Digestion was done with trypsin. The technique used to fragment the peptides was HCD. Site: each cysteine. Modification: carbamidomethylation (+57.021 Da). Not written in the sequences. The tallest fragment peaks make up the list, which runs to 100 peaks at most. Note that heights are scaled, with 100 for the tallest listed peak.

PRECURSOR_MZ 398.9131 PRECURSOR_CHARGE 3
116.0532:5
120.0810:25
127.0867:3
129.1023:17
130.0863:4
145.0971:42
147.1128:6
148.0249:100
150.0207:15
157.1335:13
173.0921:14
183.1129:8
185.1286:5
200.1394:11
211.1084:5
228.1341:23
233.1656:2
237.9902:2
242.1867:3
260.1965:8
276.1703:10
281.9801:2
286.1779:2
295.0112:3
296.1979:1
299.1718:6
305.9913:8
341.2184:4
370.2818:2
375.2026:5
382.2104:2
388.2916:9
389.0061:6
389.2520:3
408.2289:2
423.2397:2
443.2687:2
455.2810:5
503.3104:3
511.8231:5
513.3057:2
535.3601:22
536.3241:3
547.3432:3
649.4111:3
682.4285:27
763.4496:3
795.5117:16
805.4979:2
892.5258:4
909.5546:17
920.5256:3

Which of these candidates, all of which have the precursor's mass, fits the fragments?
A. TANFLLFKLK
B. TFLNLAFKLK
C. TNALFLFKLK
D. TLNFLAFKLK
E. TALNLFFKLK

Candidate E.

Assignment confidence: confident, 99%
Interpreted peaks: y1 (147.1128), y2 (260.1965), y3 (388.2916), y4 (535.3601), y5 (682.4285), y6 (795.5117), y7 (909.5546), y7^2+ (455.2810), y8^2+ (511.8231), y9^2+ (547.3432), b2 (173.0921), b3 (286.1779), b5 (513.3057), y1-H2O (129.1023), y1-NH3 (130.0863), y2-H2O (242.1867), y3-H2O (370.2818), y7-NH3 (892.5258), y8-NH3^2+ (503.3104), b4-H2O (382.2104), a2 (145.0971), internal AL-CO (157.1335), internal AL (185.1286), internal LN-CO (200.1394), internal LN (228.1341), internal FK (276.1703), internal ALN (299.1718), internal LNL (341.2184), internal NLF (375.2026), internal FKL (389.2520), internal LFF (408.2289), internal FFK (423.2397), internal LFFK (536.3241), F immonium (120.0810)